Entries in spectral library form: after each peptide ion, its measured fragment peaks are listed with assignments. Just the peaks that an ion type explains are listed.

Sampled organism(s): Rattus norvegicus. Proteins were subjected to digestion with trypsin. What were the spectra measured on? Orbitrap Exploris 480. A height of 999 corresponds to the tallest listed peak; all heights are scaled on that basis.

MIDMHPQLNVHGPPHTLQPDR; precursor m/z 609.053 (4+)
175.119 592 y1
217.137 999 a2
245.132 140 b2
360.159 203 b3
384.134 244 internal-DMH
387.199 352 y3
515.257 201 y4
628.341 303 y5
729.389 339 y6
963.506 270 y8
1060.554 452 y9
1117.576 534 y10
1254.633 312 y11
1805.940 544 y16
2189.066 180 y19
Confidence: high

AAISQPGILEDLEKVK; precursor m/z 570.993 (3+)
129.102 606 y1-H2O
143.081 269 b2
147.113 205 y1
616.402 104 y5
731.429 106 y6
860.474 147 y7
973.554 308 y8
1143.665 72 y10
1240.714 999 y11
1351.748 112 y12-NH3
Confidence: high

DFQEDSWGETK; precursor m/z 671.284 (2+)
120.081 465 imm(F)
129.102 976 y1-H2O
147.113 216 y1
159.092 116 imm(W)
235.108 999 a2
248.161 239 y2
258.109 82 internal-QE
263.103 174 b2
359.192 57 y3-H2O
391.162 51 b3
434.224 278 y4
531.229 183 y9-H2O²⁺
620.304 161 y5
707.336 205 y6
822.361 277 y7
951.404 348 y8
1062.439 235 y9-NH3
1079.462 111 y9
Confidence: high